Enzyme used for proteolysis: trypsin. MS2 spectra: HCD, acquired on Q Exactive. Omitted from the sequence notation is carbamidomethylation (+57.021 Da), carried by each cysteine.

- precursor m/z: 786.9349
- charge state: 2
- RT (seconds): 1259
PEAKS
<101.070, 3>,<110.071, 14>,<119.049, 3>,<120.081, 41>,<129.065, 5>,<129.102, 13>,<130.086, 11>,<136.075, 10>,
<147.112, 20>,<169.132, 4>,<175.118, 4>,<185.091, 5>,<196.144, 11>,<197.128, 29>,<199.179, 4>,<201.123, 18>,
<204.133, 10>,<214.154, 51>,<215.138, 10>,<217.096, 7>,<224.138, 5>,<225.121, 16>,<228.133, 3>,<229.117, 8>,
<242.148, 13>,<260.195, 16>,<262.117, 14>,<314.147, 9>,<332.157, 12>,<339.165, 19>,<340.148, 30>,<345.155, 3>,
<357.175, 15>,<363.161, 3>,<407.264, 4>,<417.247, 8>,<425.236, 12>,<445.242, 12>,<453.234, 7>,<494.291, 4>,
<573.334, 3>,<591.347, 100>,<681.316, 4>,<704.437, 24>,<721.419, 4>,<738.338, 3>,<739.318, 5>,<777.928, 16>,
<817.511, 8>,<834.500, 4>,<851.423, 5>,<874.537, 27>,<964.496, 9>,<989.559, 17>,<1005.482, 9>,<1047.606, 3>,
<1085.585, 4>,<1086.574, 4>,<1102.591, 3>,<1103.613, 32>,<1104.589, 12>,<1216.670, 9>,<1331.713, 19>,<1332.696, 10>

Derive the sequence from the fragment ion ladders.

Precursor (2+) at m/z 786.9349: neutral mass 1571.855 Da.

Take water plus a proton (19.018) as the start and read the y series from the C-terminus:
y1 147.112: +128.094 = K
y2 260.195: +113.083 = L/I
y3 407.264: +147.069 = F
y4 494.291: +87.027 = S
y5 591.347: +97.056 = P
y6 704.437: +113.090 = L/I
y7 817.511: +113.074 = L/I
y8 874.537: +57.026 = G
y9 989.559: +115.022 = maybe D
y10 1103.613: +114.054 = N
y12 1331.713: +228.100 = a gap consistent with D + L/I, or E + V, or M + P, or N + N
Remaining mass between the last y ion and MH+: 241.15 = a gap consistent with L/I + Q

Reading from the N-terminal end, the b series starts at a proton (1.007):
b2 242.148: +241.141 = a gap consistent with L/I + Q
b3 357.175: +115.027 = D

Across the two ladders, b 357.175 to the complement of y 1103.613: 113.08 = L/I

Together the steps give <241.141>DLN<115.022>GLLPSFLK, with each open stretch written as its mass. L is written for L/I.

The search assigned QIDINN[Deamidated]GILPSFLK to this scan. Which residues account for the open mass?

241.141 = QI (calculated 241.143)
115.022 = N[Deamidated] (calculated 115.027)
Calculated mass 1571.856 Da; observed 1571.855 Da.

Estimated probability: 99%
Fragment ions:
y1	147.112
y2	260.195
y3	407.264
y4	494.291
y5	591.347
y6	704.437
y7	817.511
y8	874.537
y9	989.559
y10	1103.613
y11	1216.670
y12	1331.713
b2	242.148
b3	357.175
y1-H2O	129.102
y1-NH3	130.086
y5-H2O	573.334
y10-H2O	1085.585
y10-NH3	1086.574
b2-H2O	224.138
b2-NH3	225.121
b3-H2O	339.165
b3-NH3	340.148
b4-NH3	453.234
b6-H2O	681.316
b7-H2O	738.338
b7-NH3	739.318
b8-H2O	851.423
b9-H2O	964.496
a1	101.070
a2	214.154
prec-H2O++	777.928
internal PS	185.091
internal ID-CO	201.123
internal IN	228.133
internal ID	229.117
internal PSF-H2O	314.147
internal PSF	332.157
internal LPSF	445.242
imm. F	120.081